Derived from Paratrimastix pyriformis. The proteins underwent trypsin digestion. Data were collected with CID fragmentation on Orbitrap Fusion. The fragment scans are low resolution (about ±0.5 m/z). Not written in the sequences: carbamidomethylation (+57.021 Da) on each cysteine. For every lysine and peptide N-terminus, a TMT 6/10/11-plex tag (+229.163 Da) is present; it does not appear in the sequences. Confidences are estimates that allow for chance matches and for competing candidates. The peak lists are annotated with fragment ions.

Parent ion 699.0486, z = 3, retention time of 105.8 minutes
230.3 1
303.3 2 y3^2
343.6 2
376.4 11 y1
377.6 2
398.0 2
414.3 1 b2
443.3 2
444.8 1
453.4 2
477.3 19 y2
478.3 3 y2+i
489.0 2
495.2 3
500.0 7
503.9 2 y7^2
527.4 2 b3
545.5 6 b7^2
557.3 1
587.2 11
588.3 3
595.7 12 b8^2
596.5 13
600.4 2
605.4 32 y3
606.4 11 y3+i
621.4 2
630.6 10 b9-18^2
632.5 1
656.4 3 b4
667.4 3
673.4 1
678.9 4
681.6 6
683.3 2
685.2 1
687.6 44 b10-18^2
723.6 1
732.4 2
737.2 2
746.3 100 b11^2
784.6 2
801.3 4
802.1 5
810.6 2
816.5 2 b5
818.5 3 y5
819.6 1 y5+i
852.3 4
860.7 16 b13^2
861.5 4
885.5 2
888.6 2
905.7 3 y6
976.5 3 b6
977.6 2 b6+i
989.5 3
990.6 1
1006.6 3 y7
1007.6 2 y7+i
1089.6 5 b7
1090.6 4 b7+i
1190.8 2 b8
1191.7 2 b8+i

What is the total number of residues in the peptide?
Number of residues: 14.

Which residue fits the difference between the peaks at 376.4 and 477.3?
The gap equals 100.9 and corresponds to threonine (T), which has a residue mass of 101.0.

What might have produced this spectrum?
IALECCITSNVQTK
Probability: 0.99
Alternatives: -

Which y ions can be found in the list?
y1, y2, y3, y5, y6 and y7.

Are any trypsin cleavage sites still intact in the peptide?
Missed sites: 0.